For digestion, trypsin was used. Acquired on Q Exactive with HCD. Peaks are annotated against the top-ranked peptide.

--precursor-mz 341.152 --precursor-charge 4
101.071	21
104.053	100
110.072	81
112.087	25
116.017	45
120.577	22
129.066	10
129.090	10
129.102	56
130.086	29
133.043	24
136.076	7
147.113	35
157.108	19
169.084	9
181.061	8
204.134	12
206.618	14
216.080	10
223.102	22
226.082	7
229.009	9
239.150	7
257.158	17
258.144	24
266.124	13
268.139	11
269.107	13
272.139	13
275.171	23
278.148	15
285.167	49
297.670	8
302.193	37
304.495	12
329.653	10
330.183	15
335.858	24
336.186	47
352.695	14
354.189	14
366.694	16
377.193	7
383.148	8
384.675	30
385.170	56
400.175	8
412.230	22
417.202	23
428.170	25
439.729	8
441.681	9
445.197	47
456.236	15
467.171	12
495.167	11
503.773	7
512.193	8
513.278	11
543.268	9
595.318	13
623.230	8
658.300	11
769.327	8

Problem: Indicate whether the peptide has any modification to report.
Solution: Yes, the following: carbamidomethylation on C3.

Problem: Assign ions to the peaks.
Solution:
101.07  imm Q
104.05  imm M
110.07  imm H
112.09  imm R-NH3
129.10  y1-H2O
130.09  y1-NH3
133.04  imm C(cam)
147.11  y1
206.62  y3^2+
223.10  b3^2+
257.16  y2-H2O
258.14  y2-NH3
266.12  int(HQ)
268.14  b2-NH3
269.11  int(MH)
272.14  y4^2+
275.17  y2
285.17  b2
329.65  y5^2+
384.68  y6-H2O^2+
385.17  y6-NH3^2+
412.23  y3
417.20  a3
428.17  b3-NH3
445.20  b3
467.17  b7-NH3^2+
512.19  int(QDMH)
543.27  y4
658.30  y5
769.33  y6-NH3

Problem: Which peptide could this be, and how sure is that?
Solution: RQC(cam)MQDMHQK
Certainty: 99%
Alternatives: none close

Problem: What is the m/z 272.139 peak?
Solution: The m/z 272.139 peak is y4^2+, meaning the last 4 residues (MHQK), charge 2+.

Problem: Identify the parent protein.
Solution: Phosducin (Pdc, Q9QW08), residues 93 to 102.

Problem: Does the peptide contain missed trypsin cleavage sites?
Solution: 1 left uncut: after R1.

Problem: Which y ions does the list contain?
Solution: y1, y2, y3, y4 and y5.